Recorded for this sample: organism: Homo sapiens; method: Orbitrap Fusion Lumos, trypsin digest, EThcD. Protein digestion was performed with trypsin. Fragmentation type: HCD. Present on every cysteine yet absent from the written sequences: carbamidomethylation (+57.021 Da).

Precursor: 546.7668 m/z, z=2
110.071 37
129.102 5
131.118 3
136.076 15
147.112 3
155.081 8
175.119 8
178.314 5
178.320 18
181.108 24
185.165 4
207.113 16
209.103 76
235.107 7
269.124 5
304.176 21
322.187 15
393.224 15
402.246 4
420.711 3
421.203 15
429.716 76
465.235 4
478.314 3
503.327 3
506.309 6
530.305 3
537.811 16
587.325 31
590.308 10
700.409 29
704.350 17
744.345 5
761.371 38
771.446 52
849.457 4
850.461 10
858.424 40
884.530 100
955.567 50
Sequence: YAPGNGMNIR (high)
Calculated monoisotopic mass: 1091.5182 Da
Precursor mass error: +0.8 ppm
Backbone bonds with an ion: 7 of 9
Precursor neutral mass: 1091.519 Da
Fragment annotation:
110.071 37 "?"
129.102 5 "?"
131.118 3 "?"
136.076 15 "immonium Y"
147.112 3 "?"
155.081 8 "?"
175.119 8 "y1"
178.314 5 "?"
178.320 18 "?"
181.108 24 "?"
185.165 4 "?"
207.113 16 "a2"
209.103 76 "?"
235.107 7 "b2"
269.124 5 "internal PGN"
304.176 21 "?"
322.187 15 "?"
393.224 15 "?"
402.246 4 "y3"
420.711 3 "?"
421.203 15 "y8-NH3^2+"
429.716 76 "y8^2+"
465.235 4 "y9^2+"
478.314 3 "?"
503.327 3 "?"
506.309 6 "?"
530.305 3 "?"
537.811 16 "?"
587.325 31 "?"
590.308 10 "y5"
700.409 29 "?"
704.350 17 "y6"
744.345 5 "y7-NH3"
761.371 38 "y7"
771.446 52 "?"
849.457 4 "?"
850.461 10 "?"
858.424 40 "y8"
884.530 100 "?"
955.567 50 "?"
Probable co-eluting peptide: HALALGGQLGR, 2+, precursor 546.82. Ions: 209.10 b2 | 322.19 b3 | 393.22 b4 | 506.31 b5 | 530.31 y5 | 587.33 y6 | 700.41 y7 | 771.45 y8 | 884.53 y9 | 955.57 y10